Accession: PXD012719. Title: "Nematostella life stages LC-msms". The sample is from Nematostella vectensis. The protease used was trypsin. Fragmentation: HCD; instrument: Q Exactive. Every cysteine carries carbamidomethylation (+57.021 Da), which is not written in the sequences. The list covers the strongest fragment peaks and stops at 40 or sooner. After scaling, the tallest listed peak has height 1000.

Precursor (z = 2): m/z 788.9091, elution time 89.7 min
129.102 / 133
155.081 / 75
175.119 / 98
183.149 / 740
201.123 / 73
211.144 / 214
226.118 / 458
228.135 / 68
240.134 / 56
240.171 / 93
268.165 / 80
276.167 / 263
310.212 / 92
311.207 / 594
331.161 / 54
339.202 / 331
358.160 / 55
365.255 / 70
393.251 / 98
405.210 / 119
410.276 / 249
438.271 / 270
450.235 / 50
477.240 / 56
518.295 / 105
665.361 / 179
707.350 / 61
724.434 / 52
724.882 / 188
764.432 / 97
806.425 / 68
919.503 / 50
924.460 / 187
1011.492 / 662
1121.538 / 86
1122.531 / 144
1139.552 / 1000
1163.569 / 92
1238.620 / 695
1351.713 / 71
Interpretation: no reliable match
Observed mass: 1575.804 Da